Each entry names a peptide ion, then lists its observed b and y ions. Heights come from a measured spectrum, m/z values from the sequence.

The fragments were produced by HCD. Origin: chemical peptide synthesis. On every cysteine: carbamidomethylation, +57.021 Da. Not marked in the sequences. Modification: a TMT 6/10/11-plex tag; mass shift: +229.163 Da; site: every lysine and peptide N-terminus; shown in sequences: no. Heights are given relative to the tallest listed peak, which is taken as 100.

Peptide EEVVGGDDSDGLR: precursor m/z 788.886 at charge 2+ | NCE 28
175.119 = 16 <y1>
345.224 = 100 <y3>
359.213 = 16 <b1>
460.251 = 6 <y4>
488.255 = 23 <b2>
547.283 = 51 <y5>
587.324 = 24 <b3>
662.310 = 30 <y6>
686.392 = 26 <b4>
743.414 = 8 <b5>
800.435 = 3 <b6>
834.359 = 3 <y8>
891.380 = 17 <y9>
915.462 = 26 <b7>
990.449 = 15 <y10>
1030.489 = 35 <b8>
1089.517 = 10 <y11>
1218.560 = 9 <y12>
1232.548 = 48 <b10>
1289.569 = 6 <b11>
1402.654 = 6 <b12>

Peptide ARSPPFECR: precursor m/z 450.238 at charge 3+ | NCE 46
175.119 = 92 <y1>
229.158 = 100 <b2^2>
272.674 = 16 <b3^2>
301.207 = 50 <b1>
321.200 = 12 <b4^2>
335.150 = 74 <y2>
354.660 = 5 <y5^2>
369.727 = 20 <b5^2>
403.187 = 4 <y6^2>
457.308 = 7 <b2>
464.192 = 15 <y3>
611.261 = 30 <y4>
708.313 = 44 <y5>
805.366 = 22 <y6>
892.398 = 7 <y7>

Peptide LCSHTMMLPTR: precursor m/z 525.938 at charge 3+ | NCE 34
175.119 = 30 <y1>
343.254 = 13 <b1>
364.192 = 66 <b4^2>
373.219 = 67 <y3>
414.715 = 100 <b5^2>
480.236 = 37 <b6^2>
486.303 = 45 <y4>
503.285 = 32 <b2>
545.756 = 21 <b7^2>
590.317 = 63 <b3>
602.298 = 10 <b8^2>
617.344 = 96 <y5>
727.376 = 21 <b4>
748.384 = 84 <y6>
849.432 = 81 <y7>

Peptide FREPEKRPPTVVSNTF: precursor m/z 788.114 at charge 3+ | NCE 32
166.086 = 66 <y1>
267.134 = 85 <y2>
331.695 = 21 <b3^2>
533.340 = 30 <b2>
623.371 = 34 <b6^2>
662.382 = 53 <b3>
701.422 = 53 <b7^2>
737.933 = 60 <y11^2>
850.980 = 100 <y13^2>
888.478 = 30 <b5>
898.533 = 28 <b11^2>
915.502 = 25 <y14^2>
948.067 = 28 <b12^2>
961.499 = 26 <y9>
991.583 = 36 <b13^2>
1048.604 = 100 <b14^2>
1099.128 = 21 <b15^2>

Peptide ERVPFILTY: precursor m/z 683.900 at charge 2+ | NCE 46
182.081 = 64 <y1>
283.129 = 36 <y2>
356.221 = 51 <b4^2>
359.213 = 36 <b1>
429.755 = 100 <b5^2>
486.297 = 31 <b6^2>
515.314 = 62 <b2>
542.839 = 4 <b7^2>
614.382 = 11 <b3>
711.435 = 11 <b4>
858.503 = 64 <b5>
971.588 = 13 <b6>

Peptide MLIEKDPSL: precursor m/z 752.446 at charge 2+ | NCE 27
316.187 = 3 <y3>
361.211 = 5 <b1>
474.295 = 4 <b2>
537.343 = 3 <b5^2>
587.379 = 3 <b3>
594.857 = 100 <b6^2>
643.383 = 1 <b7^2>
686.899 = 4 <b8^2>
716.421 = 2 <b4>
788.472 = 2 <y5>
917.514 = 2 <y6>
1030.598 = 2 <y7>
1143.682 = 2 <y8>

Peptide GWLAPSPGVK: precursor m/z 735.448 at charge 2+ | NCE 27
287.192 = 10 <b1>
376.276 = 32 <y1>
407.255 = 1 <y6^2>
442.774 = 2 <y7^2>
473.271 = 30 <b2>
475.344 = 3 <y2>
532.366 = 1 <y3>
586.355 = 43 <b3>
592.355 = 1 <y9^2>
629.418 = 36 <y4>
657.392 = 100 <b4>
716.450 = 6 <y5>
754.445 = 2 <b5>
813.503 = 90 <y6>
841.477 = 13 <b6>
884.540 = 25 <y7>
995.551 = 2 <b8>
997.624 = 9 <y8>
1094.620 = 7 <b9>
1183.704 = 3 <y9>